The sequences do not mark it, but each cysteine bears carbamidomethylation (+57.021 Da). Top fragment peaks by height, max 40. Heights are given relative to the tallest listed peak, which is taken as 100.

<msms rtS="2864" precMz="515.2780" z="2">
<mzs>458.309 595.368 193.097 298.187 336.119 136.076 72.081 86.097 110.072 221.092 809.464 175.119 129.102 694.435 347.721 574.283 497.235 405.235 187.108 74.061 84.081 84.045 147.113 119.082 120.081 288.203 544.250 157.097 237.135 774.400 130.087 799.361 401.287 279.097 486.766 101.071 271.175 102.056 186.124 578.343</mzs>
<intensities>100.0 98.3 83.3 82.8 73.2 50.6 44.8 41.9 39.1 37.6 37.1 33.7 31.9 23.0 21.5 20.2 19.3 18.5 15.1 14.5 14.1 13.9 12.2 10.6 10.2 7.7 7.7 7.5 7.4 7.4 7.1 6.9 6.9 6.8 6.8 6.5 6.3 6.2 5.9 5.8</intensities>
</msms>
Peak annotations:
V immonium 72.081
L/I immonium 86.097
H immonium 110.072
Y immonium 136.076
y1 175.119
a2 193.097
b2 221.092
internal VH 237.135
y2-NH3 271.175
internal YD 279.097
y2 288.203
y5++ 298.187
b3 336.119
y6++ 347.721
y3 401.287
y7++ 405.235
y4 458.309
y8++ 486.766
y5-NH3 578.343
y5 595.368
y6 694.435
y7 809.464
Candidate: GYDVHGIIR
Confidence: 99%
Formula: C46H72N14O13; Protein match: GDP-mannose 4,6-dehydratase (gmd, D8E0A1); Position in protein: 28-36; Neutral mass: 1028.541 Da; Order taken from the database: none

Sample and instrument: Sample species: Segatella baroniae B14. The protease here was trypsin. Fragmentation by HCD; spectra measured on Q Exactive HF.